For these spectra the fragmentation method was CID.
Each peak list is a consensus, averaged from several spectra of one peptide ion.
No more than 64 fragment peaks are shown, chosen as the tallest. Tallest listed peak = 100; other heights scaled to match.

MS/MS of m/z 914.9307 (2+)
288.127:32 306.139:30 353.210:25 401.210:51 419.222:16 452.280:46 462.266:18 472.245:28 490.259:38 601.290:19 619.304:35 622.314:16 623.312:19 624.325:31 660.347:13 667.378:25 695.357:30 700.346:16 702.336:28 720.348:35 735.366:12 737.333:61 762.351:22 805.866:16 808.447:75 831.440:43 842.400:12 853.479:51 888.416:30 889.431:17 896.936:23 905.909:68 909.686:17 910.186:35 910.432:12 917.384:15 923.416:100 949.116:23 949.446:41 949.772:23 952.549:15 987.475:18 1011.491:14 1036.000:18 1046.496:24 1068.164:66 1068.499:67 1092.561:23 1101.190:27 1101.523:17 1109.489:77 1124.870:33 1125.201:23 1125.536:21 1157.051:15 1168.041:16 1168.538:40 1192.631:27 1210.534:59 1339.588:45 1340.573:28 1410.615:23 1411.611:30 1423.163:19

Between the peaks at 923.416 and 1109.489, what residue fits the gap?
Taking the difference yields 186.073, in agreement with tryptophan (W), residue mass 186.079.

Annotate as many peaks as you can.
622.314 = y6, 737.333 = y7, 923.416 = y8, 1109.489 = y9, 1210.534 = y10, 1339.588 = y11, 1410.615 = y12, 762.351 = y13(2+), 805.866 = y14(2+), 306.139 = b3, 419.222 = b4, 490.259 = b5, 619.304 = b6, 720.348 = b7, 288.127 = b3-H2O, 401.210 = b4-H2O, 472.245 = b5-H2O, 601.290 = b6-H2O, 702.336 = b7-H2O, 888.416 = b8-H2O, 462.266 = a5, 905.909 = precursor-H2O(2+), 889.431 = b8-H2O M+1, 1340.573 = y11 M+1, 1411.611 = y12 M+1

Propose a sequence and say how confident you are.
FASIAETWWDSSGPFK
Est. probability: 99%

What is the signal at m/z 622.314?
That's y6 at m/z 622.314, in other words the last 6 residues (SSGPFK), charge 1+.

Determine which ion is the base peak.
The m/z 923.416 peak is y8, meaning the last 8 residues (WDSSGPFK), charge 1+.

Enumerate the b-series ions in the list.
b3, b4, b5, b6 and b7.